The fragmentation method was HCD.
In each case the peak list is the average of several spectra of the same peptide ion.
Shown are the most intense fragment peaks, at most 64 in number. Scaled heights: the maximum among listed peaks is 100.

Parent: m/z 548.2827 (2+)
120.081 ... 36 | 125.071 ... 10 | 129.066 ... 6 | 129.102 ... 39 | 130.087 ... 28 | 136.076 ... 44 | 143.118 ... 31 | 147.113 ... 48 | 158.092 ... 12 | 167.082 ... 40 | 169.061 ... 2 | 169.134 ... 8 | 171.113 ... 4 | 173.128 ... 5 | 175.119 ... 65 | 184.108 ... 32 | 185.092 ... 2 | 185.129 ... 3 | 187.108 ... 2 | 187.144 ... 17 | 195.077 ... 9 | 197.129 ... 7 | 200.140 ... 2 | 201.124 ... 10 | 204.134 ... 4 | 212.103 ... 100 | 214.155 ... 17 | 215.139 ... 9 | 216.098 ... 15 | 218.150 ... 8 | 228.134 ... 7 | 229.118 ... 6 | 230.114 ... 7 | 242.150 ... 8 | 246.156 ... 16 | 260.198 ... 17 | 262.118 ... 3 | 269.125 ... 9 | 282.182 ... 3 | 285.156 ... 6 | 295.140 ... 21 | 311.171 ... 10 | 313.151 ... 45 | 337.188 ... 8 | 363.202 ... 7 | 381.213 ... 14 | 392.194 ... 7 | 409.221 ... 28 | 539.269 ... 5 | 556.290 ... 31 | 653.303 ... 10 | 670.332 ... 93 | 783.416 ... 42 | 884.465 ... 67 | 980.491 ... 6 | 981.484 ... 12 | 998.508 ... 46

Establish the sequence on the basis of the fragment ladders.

Precursor: m/z 548.2827; charge: 2+; neutral mass: 1094.551 Da.

y ladder from the C-terminus, baseline water + proton = 19.018:
y1 175.119: +156.101 = R
y2 246.156: +71.037 = A
y3 409.221: +163.065 = Y
y4 556.290: +147.069 = F
y5 670.332: +114.042 = N
y6 783.416: +113.084 = L/I
y7 884.465: +101.049 = T
y8 998.508: +114.043 = N
From the final y ion to the full peptide (MH+): 97.05 = P

Starting from a proton (1.007), the b series reads from the N-terminus:
b2 212.103: +211.096 = tentatively N + P, order unknown
b3 313.151: +101.048 = T

PNTLNFYAR, calculated mass 1094.551 Da, is the peptide that was matched. The ladders do not distinguish L from I.

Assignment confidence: firm
Marked peaks:
212.103 → b2
670.332 → y5
884.465 → y7
175.119 → y1
998.508 → y8
313.151 → b3
136.076 → imm(Y)
783.416 → y6
120.081 → imm(F)
184.108 → a2
556.290 → y4
409.221 → y3
295.140 → b3-18
187.144 → TL-28 internal
246.156 → y2
216.098 → NT internal
981.484 → y8-17
158.092 → y1-17
653.303 → y5-17
215.139 → TL internal
195.077 → b2-17
197.129 → TL-18 internal
228.134 → LN internal
392.194 → y3-17
285.156 → a3
980.491 → y8-18
262.118 → NF internal
200.140 → LN-28 internal